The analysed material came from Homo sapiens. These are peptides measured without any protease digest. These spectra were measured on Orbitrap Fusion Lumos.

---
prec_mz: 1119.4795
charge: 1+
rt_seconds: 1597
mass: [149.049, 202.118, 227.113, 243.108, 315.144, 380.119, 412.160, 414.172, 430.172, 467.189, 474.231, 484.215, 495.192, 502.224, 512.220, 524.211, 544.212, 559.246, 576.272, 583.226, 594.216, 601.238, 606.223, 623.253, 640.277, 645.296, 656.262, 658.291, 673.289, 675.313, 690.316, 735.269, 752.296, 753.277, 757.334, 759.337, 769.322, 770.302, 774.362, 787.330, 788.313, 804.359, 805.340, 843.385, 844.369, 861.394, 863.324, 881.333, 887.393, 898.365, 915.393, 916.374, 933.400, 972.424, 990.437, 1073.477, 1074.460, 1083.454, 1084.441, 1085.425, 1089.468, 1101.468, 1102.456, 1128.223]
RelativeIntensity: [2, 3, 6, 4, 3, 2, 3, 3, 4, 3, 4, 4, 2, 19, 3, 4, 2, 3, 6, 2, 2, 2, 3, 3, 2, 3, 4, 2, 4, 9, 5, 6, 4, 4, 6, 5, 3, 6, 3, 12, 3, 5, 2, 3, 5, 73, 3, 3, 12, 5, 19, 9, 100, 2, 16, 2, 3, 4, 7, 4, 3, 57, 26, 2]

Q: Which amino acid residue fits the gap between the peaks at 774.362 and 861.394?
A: The step is 87.032; serine (S) has residue mass 87.032 and matches it.

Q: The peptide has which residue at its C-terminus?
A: W = tryptophan.

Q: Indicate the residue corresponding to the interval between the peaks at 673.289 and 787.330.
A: The difference is 114.041, which corresponds to asparagine (N), residue mass 114.043.

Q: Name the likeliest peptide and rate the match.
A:
1. EESRGNNQW - near certain, 99%

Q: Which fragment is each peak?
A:
int. NQ: 243.108
y2-H2O: 315.144
int. GNNQ: 414.172
a4: 474.231
b4-H2O: 484.215
b4: 502.224
y4-NH3: 544.212
b5: 559.246
y5-NH3: 601.238
a6: 645.296
b6-NH3: 656.262
b6: 673.289
y6-NH3: 757.334
a7: 759.337
b7-H2O: 769.322
b7-NH3: 770.302
y6: 774.362
b7: 787.330
y7-H2O: 843.385
y7-NH3: 844.369
y7: 861.394
a8: 887.393
b8-NH3: 898.365
b8: 915.393
y8-H2O: 972.424
y8: 990.437
precursor-H2O: 1101.468
precursor-NH3: 1102.456

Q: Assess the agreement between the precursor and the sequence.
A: The mass error is -1.7 ppm, as the calculated m/z is 1119.4814.

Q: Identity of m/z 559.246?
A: m/z 559.246 is due to b5, that is, the first 5 residues (EESRG), charge 1+.

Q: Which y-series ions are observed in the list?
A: y6, y7 and y8.

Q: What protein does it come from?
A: Growth arrest and DNA damage-inducible protein GADD45 beta (GADD45B, O75293), residues 143 to 151.